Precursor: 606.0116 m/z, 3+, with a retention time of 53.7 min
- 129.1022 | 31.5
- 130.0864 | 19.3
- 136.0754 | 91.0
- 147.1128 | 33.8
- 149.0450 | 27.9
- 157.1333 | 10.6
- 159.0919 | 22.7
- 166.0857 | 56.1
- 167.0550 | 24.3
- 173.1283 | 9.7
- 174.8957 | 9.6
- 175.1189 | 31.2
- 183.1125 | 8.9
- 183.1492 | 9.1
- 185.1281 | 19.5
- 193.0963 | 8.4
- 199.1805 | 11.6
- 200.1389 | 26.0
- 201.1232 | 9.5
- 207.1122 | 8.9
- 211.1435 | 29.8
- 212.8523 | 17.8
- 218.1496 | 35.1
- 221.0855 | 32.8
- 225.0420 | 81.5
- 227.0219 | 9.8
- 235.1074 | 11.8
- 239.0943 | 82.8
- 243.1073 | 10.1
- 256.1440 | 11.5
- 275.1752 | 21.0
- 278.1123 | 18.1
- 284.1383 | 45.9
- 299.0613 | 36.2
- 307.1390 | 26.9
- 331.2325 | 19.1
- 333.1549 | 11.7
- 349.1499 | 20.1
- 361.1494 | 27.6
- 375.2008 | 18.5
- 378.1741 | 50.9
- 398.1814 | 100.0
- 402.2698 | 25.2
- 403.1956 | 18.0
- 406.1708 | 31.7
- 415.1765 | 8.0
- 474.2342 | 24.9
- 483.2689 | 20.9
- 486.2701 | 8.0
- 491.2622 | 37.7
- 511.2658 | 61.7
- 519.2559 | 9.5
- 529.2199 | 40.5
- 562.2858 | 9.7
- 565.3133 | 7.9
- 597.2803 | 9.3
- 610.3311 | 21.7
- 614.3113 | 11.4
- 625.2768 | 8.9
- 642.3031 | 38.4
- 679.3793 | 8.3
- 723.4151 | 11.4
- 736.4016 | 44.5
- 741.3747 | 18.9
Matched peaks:
147.11	y1+ +K
218.15	y2+ +A
331.23	y3+ +L
402.27	y4+ +A
679.38	y7+ +GGY
736.40	y8+ +G
415.18	b3+ +MPW
529.22	b4+ +N
642.30	b5+ +I
741.37	b6+ +V
129.10	y1-H2O+
130.09	y1-NH3+
200.14	y2-H2O+
201.12	y2-NH3+
625.28	b5-NH3+
614.31	a5+
278.11	internal GGY
349.15	internal GGYA
398.18	internal PWN
511.27	internal PWNI
610.33	internal PWNIV
723.42	internal PWNIVL
136.08	Imm-Y
159.09	Imm-W
Best hit: MPWNIVLLLGGGYALAK, 99%
Monoisotopic mass: 1815.0117 Da; Mass error: +0.7 ppm; Cleavages seen: 10 of 16

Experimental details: Sample source (organism): Homo sapiens. Digestion enzyme: trypsin. The technique used to fragment the peptides was HCD.